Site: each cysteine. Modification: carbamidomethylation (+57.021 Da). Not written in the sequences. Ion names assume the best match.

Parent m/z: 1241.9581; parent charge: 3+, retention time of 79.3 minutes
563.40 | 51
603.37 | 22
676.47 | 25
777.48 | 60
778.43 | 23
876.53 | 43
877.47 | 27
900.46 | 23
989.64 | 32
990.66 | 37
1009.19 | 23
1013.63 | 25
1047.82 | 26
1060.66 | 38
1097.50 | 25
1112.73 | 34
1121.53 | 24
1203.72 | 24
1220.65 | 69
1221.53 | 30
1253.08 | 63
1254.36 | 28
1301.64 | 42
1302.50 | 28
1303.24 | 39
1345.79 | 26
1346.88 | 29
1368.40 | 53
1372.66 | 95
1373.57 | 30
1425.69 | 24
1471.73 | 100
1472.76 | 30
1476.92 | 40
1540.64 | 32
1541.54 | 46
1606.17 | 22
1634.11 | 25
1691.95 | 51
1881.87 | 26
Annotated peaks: y(7) 563.40, y(8) +L 676.47, y(9) +T 777.48, y(10) +V 876.53, y(11) +L 989.64, y(12) +A 1060.66, y(15) +GLD 1345.79, y(20)++ 990.66, y(21)++ +D 1047.82, y(22)++ +V 1097.50, y(25)++ +PTI 1253.08, y(28)++ +DMV 1425.69, y(30)++ +ET 1540.64, y(32)++ +GE 1634.11, y(27)++ or b(25)++ 1368.40, y(9) isotope 778.43, y(10) isotope 877.47
Proposed sequence: MIVNGEETDMVPTIVDN(deam)YDKLGLDALVTLGGGGTSK
Probability: 40%
Alternative assignments: MIVN(deam)GEETDMVPTIVDNYDKLGLDALVTLGGGGTSK, 10%
Measured neutral mass: 3722.852 Da

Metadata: The sample was prepared from Cutibacterium granulosum DSM 20700. Enzymatic digestion was performed using trypsin. Mass spectrometer: Orbitrap Fusion Lumos. Fragmentation method: CID. Fragments were measured at unit resolution, so match them within 0.5 m/z.